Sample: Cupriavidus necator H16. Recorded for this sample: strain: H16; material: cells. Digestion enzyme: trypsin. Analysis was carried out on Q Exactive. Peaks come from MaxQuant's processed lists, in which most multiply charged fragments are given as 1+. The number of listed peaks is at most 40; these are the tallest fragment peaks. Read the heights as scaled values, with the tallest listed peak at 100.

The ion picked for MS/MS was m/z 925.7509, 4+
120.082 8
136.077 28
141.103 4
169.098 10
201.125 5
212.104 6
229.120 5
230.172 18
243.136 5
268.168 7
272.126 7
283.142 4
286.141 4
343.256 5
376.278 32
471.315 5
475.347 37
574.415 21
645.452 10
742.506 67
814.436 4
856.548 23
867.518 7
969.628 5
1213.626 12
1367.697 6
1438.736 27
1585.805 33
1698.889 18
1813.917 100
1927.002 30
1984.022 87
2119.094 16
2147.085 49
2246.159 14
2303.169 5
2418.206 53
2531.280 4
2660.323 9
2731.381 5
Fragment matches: 376.278 = y1 +K(+229.16); 475.347 = y2 +V; 574.415 = y3 +V; 645.452 = y4 +A; 742.506 = y5 +P; 856.548 = y6 +N; 969.628 = y7 +I; 343.256 = b1 +(+229.16)-L; 471.315 = b2 +Q; 814.436 = b5 +MPD; 1213.626 = b8 +REN; 1367.697 = b10 +PG; 1438.736 = b11 +A; 1585.805 = b12 +F; 1698.889 = b13 +I; 1813.917 = b14 +D; 1927.002 = b15 +I; 1984.022 = b16 +G; 2147.085 = b17 +Y; 2246.159 = b18 +V; 2303.169 = b19 +G; 2418.206 = b20 +D; 2531.280 = b21 +I; 2660.323 = b22 +E; 2731.381 = b23 +A; 2119.094 = a17; 141.103 = internal PA-CO; 169.098 = internal PA; 201.125 = internal ID-CO; 212.104 = internal NP; 229.120 = internal ID; 243.136 = internal IE; 268.168 = internal PAV; 272.126 = internal VGD; 283.142 = internal NPA; 286.141 = internal DIG; 120.082 = imm F; 136.077 = imm Y; 230.172 = intact tag
Likeliest peptide: (+229.16)-LQMPDRENPGAFIDIGYVGDIEAINPAVVK(+229.16)
Assignment confidence: 0.99
Calculated monoisotopic mass: 3698.9748 Da
Mass error: -0.1 ppm
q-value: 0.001
Source protein: Acetylglutamate kinase (argB, Q0KF61)
Order not shown by the fragments: M3-D5, R6-N8, P9-G10